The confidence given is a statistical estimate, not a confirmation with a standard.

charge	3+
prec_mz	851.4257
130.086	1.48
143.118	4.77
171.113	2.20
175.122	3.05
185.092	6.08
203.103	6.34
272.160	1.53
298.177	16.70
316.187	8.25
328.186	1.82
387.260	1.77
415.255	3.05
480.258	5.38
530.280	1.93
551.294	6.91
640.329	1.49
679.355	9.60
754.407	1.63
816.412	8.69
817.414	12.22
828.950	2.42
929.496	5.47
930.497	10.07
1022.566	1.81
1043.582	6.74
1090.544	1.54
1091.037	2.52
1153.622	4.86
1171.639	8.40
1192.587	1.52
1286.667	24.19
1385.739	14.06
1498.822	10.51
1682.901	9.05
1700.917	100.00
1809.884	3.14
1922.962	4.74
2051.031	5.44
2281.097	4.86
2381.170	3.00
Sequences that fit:
#1 GLTTEQLNTRLDIDEFETGLMR [probable]
Precursor error: -1.4 ppm | Cleavages seen: 7 of 21 | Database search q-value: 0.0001 | Source protein: Uncharacterized lipoprotein YerH (yerH, O34629) | Residues whose order the peaks leave open: G1-L2, N8-M21
Matched peaks:
175.122: y1
1809.884: y15
1922.962: y16
2051.031: y17
1090.544: y18++
2281.097: y19
171.113: b2
272.160: b3
1192.587: y10-H2O
143.118: a2
1091.037: y18++ isotope

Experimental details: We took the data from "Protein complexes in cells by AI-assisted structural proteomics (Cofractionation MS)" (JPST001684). The origin of the sample is Bacillus subtilis subsp. subtilis str. 168. Recorded for this sample: strain: 168. The protein sample was treated with trypsin for digestion. The measurements were made on Q Exactive.